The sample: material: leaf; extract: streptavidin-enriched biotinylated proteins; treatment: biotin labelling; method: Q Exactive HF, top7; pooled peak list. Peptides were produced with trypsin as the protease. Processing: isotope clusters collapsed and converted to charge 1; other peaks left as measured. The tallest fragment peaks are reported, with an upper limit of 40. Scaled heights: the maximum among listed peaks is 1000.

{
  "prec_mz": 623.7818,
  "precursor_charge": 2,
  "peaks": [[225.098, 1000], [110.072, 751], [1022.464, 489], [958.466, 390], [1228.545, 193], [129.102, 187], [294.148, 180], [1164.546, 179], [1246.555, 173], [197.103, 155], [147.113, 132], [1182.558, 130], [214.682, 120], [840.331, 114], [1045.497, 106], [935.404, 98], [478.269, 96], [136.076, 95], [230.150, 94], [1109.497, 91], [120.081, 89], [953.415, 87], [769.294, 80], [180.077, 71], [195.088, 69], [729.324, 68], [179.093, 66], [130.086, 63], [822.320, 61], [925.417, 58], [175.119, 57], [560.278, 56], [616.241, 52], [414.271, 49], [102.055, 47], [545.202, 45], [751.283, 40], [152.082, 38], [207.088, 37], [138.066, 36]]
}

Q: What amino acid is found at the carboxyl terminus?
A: K, lysine.

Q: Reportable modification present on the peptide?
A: Yes, as follows: carbamidomethylation on C5 and oxidation on M10.

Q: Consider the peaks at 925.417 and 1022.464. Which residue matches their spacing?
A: A gap of 97.047 fits proline (P), residue mass 97.053.

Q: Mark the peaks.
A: y1 +K at 147.113; y2 +M[Oxidation] at 294.148; y4 +AI at 478.269; y8 at 925.417; y9 +P at 1022.464; y10 +S at 1109.497; b2 +HS at 225.098; b7 at 769.294; b8 +A at 840.331; b9 +I at 953.415; y1-H2O at 129.102; y1-NH3 at 130.086; y2-CH4SO at 230.150; y4-CH4SO at 414.271; y9-CH4SO at 958.466; y10-CH4SO at 1045.497; b2-H2O at 207.088; b7-H2O at 751.283; b8-H2O at 822.320; b9-H2O at 935.404; a2 at 197.103; p at 1246.555; internal PTC[Carbamidomethyl]AD at 545.202; internal PTC[Carbamidomethyl]ADA at 616.241; imm H at 110.072

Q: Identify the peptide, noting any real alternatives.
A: HSPTC[Carbamidomethyl]ADAIM[Oxidation]K (confidence 0.99)